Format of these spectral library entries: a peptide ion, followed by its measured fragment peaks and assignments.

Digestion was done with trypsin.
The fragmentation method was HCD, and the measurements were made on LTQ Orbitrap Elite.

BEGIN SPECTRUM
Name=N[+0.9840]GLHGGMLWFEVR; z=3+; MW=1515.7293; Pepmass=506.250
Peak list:
104.053 = 2 imm M; 110.071 = 9 imm H; 112.087 = 1 imm R-NH3
116.071 = 1; 120.081 = 24 imm F; 130.065 = 10
132.081 = 5; 141.102 = 2; 142.097 = 1
158.093 = 5 y(1)-NH3+; 159.092 = 100 imm W; 164.082 = 2
169.076 = 1; 170.060 = 9; 175.119 = 14 y(1)+
183.113 = 1; 187.086 = 11; 195.087 = 2 HG internal
201.123 = 2 EV-CO internal; 229.118 = 1 EV internal; 249.124 = 4 FE-CO internal
251.150 = 2 LH internal; 252.108 = 2 HGG internal; 257.160 = 7 y(2)-NH3+
269.134 = 1; 272.175 = 1 LW-CO internal; 274.187 = 35 y(2)+
275.652 = 1 y(4)++; 277.118 = 6 FE internal; 287.639 = 2
289.133 = 3; 296.645 = 15; 300.171 = 2 LW internal
303.156 = 2; 306.160 = 3 WF-CO internal; 308.172 = 1 GLH internal
320.647 = 2; 334.154 = 2 WF internal; 355.155 = 2
360.180 = 8 y(5)-NH3++; 368.192 = 4; 377.189 = 3
382.219 = 1; 383.150 = 4 HGGM internal; 385.220 = 4 y(3)-H2O+
395.203 = 4 a(4)+; 403.230 = 30 y(3)+; 417.225 = 1
422.216 = 1; 423.198 = 9 b(4)+; 439.241 = 4
463.197 = 2 b(5)-NH3+; 468.236 = 2; 480.222 = 5 b(5)+
496.235 = 4; 509.246 = 2 a(6)+; 519.231 = 2 b(6)-H2O+
520.215 = 1 b(6)-NH3+; 533.273 = 4 y(4)-NH3+; 537.242 = 23 b(6)+
545.257 = 1; 548.294 = 7; 550.298 = 82 y(4)+
553.256 = 2; 570.281 = 1; 571.270 = 1
605.297 = 2; 622.276 = 1 b(11)++; 640.287 = 11 a(7)+
641.280 = 3; 650.266 = 3 b(7)-H2O+; 666.335 = 1
668.282 = 44 b(7)+; 684.350 = 1; 709.378 = 2
719.363 = 1; 736.378 = 37 y(5)+; 753.372 = 6 a(8)+
763.360 = 2 b(8)-H2O+; 764.351 = 1; 781.366 = 29 b(8)+
838.398 = 1; 849.464 = 4 y(6)+; 939.448 = 2 a(9)+
967.444 = 3 b(9)+
END SPECTRUM
Match probability: 0.95